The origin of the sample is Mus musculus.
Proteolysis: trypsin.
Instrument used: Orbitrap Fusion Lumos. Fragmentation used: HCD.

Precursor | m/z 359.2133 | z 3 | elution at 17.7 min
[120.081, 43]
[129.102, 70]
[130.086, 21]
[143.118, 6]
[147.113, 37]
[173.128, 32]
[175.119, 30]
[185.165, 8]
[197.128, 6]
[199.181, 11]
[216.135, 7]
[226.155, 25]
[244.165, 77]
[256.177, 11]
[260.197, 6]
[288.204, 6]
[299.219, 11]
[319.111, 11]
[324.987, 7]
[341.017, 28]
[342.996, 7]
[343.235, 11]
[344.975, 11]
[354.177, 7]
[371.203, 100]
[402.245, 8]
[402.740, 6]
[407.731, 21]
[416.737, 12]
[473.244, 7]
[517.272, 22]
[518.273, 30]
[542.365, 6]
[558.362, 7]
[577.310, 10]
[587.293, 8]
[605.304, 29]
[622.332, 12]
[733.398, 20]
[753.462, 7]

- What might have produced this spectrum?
  1. RVDFSKVPK [secure, 99%]

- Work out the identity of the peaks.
  147.113 y1, 244.165 y2, 343.235 y3, 558.362 y5, 256.177 b2, 371.203 b3, 518.273 b4, 605.304 b5, 733.398 b6, 416.737 b7 2+, 129.102 y1-H2O, 130.086 y1-NH3, 226.155 y2-H2O, 120.081 b2-NH3 2+, 354.177 b3-NH3, 587.293 b5-H2O, 407.731 b7-H2O 2+, 577.310 a5, 197.128 internal-VP, 216.135 internal-SK

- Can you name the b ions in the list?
  b2, b3, b4, b5, b6 and b7.

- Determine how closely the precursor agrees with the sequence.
  That is an error of -0.5 ppm, since the calculated m/z is 359.2135.

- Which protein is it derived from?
  Acetyl-CoA acetyltransferase, mitochondrial (Acat1, Q8QZT1), residues 255 to 263.

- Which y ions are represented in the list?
  y1, y2, y3 and y5.